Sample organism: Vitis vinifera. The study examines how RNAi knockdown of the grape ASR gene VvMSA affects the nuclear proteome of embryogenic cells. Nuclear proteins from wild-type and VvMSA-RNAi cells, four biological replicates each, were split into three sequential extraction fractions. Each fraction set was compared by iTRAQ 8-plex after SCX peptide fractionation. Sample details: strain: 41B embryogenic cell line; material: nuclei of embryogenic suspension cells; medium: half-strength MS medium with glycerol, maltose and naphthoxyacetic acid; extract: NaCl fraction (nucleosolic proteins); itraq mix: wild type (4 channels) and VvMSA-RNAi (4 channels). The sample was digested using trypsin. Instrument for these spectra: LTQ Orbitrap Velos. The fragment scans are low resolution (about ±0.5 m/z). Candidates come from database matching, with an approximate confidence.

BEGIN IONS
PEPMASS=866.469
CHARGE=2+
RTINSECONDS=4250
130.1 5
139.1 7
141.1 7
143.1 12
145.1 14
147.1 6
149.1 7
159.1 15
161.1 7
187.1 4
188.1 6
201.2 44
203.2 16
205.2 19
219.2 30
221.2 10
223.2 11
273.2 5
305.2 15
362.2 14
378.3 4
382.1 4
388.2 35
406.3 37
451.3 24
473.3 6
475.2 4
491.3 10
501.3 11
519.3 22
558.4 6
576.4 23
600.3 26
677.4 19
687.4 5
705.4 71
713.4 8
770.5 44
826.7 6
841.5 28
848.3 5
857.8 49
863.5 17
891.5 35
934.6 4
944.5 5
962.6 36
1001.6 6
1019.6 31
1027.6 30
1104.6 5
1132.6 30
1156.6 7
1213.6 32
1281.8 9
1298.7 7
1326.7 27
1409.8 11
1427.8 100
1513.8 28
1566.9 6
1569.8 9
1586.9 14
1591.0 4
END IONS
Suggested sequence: (itraq8)-TLGEWAGLC(mmts)K(itraq8) - 99%
Monoisotopic mass: 1730.9309 Da | Bond coverage: 9 of 9 | Measured neutral mass: 1730.923 Da
Fragment matches:
ion	m/z
b4+	705.4
precursor-H2O++	857.8
y4+	770.5
b1+	406.3
b6+	962.6
b5+	891.5
y8+	1213.6
b7+	1019.6
y6+	1027.6
b8+	1132.6
y5+	841.5
y9+	1326.7
y2+	600.3
y1+	451.3
b3+	576.4
b2+	519.3
a4+	677.4
a5+	863.5
immonium W	159.1
b2-H2O+	501.3
a2+	491.3
b9+	1281.8
y3+	713.4
y7+	1156.6
b7-H2O+	1001.6
b3-H2O+	558.4
b4-H2O+	687.4
a8+	1104.6
b6-H2O+	944.5
a1+	378.3
a6+	934.6